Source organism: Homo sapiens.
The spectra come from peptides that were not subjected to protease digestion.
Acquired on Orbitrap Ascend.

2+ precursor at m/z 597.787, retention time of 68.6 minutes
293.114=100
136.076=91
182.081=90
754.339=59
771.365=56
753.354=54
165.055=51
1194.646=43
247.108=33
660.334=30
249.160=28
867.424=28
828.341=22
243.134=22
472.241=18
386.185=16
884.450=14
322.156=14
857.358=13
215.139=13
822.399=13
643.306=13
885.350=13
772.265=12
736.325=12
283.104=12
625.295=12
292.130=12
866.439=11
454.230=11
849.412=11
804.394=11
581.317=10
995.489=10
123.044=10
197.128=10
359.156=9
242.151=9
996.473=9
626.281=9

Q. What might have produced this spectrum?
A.
- QTELGNQLEY, 99%

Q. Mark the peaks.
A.
ion	m/z
Y immonium	136.08
y1	182.08
internal EL-CO	215.14
internal QL	242.15
internal EL	243.13
y2-H2O	293.11
b3	359.16
b4-H2O	454.23
b4	472.24
b6-H2O	625.30
b6-NH3	626.28
b6	643.31
b7-H2O	753.35
b7-NH3	754.34
b7	771.37
b8-H2O	866.44
b8-NH3	867.42
b8	884.45
b9-H2O	995.49
b9-NH3	996.47

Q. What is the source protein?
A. Serine/threonine-protein kinase TAO2 (TAOK2, Q9UL54), residues 711 to 720.

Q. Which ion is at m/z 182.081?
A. The peak at m/z 182.081 is y1: the last residue (Y), charge 1+.